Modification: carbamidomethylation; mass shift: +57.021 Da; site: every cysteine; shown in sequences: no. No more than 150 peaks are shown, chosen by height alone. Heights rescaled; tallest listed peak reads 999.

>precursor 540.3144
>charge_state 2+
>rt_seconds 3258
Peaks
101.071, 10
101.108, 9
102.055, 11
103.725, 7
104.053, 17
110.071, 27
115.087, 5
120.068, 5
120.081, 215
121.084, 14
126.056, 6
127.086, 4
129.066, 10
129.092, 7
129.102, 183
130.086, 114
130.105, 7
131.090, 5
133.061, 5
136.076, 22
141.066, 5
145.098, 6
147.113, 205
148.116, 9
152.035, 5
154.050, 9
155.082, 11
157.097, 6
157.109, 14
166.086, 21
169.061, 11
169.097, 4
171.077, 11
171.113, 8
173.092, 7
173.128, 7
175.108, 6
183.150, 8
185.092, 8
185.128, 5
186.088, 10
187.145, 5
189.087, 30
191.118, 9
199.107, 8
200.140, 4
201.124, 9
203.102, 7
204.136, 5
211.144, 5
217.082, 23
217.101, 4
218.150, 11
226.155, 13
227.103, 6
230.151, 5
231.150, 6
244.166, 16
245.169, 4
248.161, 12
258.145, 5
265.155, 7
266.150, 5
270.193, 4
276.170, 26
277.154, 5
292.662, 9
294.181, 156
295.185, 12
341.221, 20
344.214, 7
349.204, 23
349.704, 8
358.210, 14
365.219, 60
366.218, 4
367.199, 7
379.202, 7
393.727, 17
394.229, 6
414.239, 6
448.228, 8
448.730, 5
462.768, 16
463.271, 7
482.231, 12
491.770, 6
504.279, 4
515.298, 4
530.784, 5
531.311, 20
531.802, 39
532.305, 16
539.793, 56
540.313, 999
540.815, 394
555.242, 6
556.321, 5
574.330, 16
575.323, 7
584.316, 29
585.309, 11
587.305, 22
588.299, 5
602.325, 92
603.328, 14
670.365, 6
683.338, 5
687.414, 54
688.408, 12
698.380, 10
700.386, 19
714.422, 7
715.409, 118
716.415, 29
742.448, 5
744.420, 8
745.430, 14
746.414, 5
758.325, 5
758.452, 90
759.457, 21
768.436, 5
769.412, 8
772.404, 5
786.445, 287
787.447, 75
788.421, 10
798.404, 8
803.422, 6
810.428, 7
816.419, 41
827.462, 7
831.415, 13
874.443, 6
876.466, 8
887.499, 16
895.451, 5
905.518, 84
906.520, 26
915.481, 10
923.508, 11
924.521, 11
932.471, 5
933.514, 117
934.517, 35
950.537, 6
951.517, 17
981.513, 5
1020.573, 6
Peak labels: [(147.113, "y1 +K"), (294.181, "y2 +F"), (365.219, "y3 +A"), (810.428, "y8"), (270.193, "b2 +RI"), (515.298, "b5 +SGT"), (602.325, "b6 +S"), (715.409, "b7 +I"), (358.210, "b7++"), (786.445, "b8 +A"), (393.727, "b8++"), (933.514, "b9 +F"), (129.102, "y1-H2O"), (130.086, "y1-NH3"), (276.170, "y2-H2O"), (277.154, "y2-NH3"), (584.316, "b6-H2O"), (292.662, "b6-H2O++"), (698.380, "b7-NH3"), (349.204, "b7-H2O++"), (768.436, "b8-H2O"), (769.412, "b8-NH3"), (574.330, "a6"), (687.414, "a7"), (758.452, "a8"), (905.518, "a9"), (531.311, "precursor-H2O++"), (531.802, "precursor-NH3++"), (540.313, "precursor++"), (171.077, "int TS-H2O"), (173.128, "int IS-CO"), (185.128, "int IA"), (189.087, "int TS"), (201.124, "int IS"), (258.145, "int ISG"), (101.108, "Imm-K"), (120.081, "Imm-F"), (121.084, "Imm-F iso1"), (130.105, "y1-H2O iso1"), (131.090, "y1-NH3 iso1"), (148.116, "y1 iso1"), (295.185, "y2 iso1"), (349.704, "b7-H2O++ iso1"), (394.229, "b8++ iso1"), (532.305, "precursor-NH3++ iso1"), (540.815, "precursor++ iso1"), (603.328, "b6 iso1"), (716.415, "b7 iso1"), (759.457, "a8 iso1"), (787.447, "b8 iso1"), (906.520, "a9 iso1"), (934.517, "b9 iso1")]
Best candidate: RISGTSIAFK, confident
Formula: C48H82N14O14
Calculated mass: 1078.6135 Da
Bond coverage: 6 of 9
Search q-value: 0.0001

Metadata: Biological source: Homo sapiens. Sample details: material: brain; extract: sarkosyl-insoluble fraction; method: label-free LC-MS/MS, Q Exactive Plus. Digestion protease: trypsin. Peptides were fragmented with HCD.